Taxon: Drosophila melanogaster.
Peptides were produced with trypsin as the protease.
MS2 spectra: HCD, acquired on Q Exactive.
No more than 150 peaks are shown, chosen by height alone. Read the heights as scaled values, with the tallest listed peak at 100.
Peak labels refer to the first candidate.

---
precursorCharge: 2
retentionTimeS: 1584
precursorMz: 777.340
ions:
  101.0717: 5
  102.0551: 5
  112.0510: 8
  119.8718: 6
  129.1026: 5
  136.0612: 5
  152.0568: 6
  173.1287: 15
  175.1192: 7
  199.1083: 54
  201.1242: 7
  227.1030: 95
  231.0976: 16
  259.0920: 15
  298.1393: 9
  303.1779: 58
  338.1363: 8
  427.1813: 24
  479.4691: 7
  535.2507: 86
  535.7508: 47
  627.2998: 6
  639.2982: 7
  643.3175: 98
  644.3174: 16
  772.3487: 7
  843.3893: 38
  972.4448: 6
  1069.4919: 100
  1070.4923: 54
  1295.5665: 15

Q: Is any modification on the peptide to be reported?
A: Negative.

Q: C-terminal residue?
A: Arginine, R.

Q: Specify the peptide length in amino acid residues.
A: Its length is 13 residues.

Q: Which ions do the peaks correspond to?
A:
175.1192,y1 +R
303.1779,y2 +Q
643.3175,y5 +PQD
772.3487,y6 +E
843.3893,y7 +A
972.4448,y8 +E
1069.4919,y9 +P
535.2507,y9++
259.0920,b2 +EE
639.2982,y11-H2O++
338.1363,b3-H2O
102.0551,a1
231.0976,a2
199.1083,EP-CO internal
227.1030,EP internal
298.1393,PEA internal
427.1813,EPEA internal
101.0717,imm Q
535.7508,y9++ M+1
644.3174,y5 M+1
1070.4923,y9 M+1

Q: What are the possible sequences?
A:
  EEPEPEAEPQDQR | 0.99

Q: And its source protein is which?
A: Diabetes and obesity regulated, isoform G (TP53INP, M9NFM7), residues 318 to 330 (other genes whose proteins hold it: 1).